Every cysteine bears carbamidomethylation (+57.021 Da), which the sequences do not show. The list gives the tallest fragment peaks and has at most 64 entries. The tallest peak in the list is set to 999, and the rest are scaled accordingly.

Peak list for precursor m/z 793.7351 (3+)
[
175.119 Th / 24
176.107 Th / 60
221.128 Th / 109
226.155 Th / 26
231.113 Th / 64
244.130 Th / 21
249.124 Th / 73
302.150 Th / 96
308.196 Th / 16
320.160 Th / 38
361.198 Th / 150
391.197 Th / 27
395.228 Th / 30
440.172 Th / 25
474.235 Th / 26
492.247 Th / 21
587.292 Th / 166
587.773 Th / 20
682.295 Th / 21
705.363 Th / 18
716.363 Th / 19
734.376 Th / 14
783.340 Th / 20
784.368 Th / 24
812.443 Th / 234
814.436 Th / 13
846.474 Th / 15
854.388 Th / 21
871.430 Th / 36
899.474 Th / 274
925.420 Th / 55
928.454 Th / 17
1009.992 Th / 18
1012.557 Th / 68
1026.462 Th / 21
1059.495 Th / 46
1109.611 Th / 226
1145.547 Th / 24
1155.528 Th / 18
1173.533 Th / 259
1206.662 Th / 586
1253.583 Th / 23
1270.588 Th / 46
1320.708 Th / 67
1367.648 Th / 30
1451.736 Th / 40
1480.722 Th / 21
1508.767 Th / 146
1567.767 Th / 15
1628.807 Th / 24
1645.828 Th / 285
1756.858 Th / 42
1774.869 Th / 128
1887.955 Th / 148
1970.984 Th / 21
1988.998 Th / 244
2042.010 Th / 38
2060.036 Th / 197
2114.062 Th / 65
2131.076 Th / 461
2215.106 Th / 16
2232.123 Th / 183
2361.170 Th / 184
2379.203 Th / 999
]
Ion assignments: {"175.119": "y1", "361.198": "y2", "587.292": "y4", "812.443": "y6", "899.474": "y7", "1012.557": "y8", "1109.611": "y9", "1206.662": "y10", "1320.708": "y11", "1451.736": "y12", "1508.767": "y13", "1645.828": "y14", "1774.869": "y15", "1887.955": "y16", "1988.998": "y17", "2060.036": "y18", "2131.076": "y19", "2232.123": "y20", "249.124": "b2", "320.160": "b3", "391.197": "b4", "492.247": "b5", "734.376": "b7", "871.430": "b8", "928.454": "b9", "1059.495": "b10", "1173.533": "b11", "1270.588": "b12", "1367.648": "b13", "1480.722": "b14", "1567.767": "b15", "1628.807": "y14-NH3", "1756.858": "y15-H2O", "1970.984": "y17-H2O", "2042.010": "y18-H2O", "2114.062": "y19-NH3", "2215.106": "y20-NH3", "231.113": "b2-H2O", "302.150": "b3-H2O", "474.235": "b5-H2O", "716.363": "b7-H2O", "1155.528": "b11-H2O", "221.128": "a2", "1145.547": "a11", "2379.203": "parent", "226.155": "internal PK", "244.130": "internal TAA", "308.196": "internal PPI", "395.228": "internal PPIS", "440.172": "internal HGMN"}
Hits:
#1 FTAATLEHGMNPPISPKPEWR (99%)
Formula: C108H163N29O30S; Monoisotopic mass: 2378.1841 Da; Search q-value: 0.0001

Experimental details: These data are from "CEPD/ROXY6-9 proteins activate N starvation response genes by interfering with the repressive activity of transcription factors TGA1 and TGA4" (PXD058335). Sample: Arabidopsis thaliana. Sample details: strain: Col-0; material: root; treatment: biotin 150 µM, 1 h; extract: streptavidin pull-down of biotinylated proteins. Proteins were digested with trypsin. Spectra from Q Exactive HF. Peaks come from MaxQuant's processed lists, in which most multiply charged fragments are given as 1+.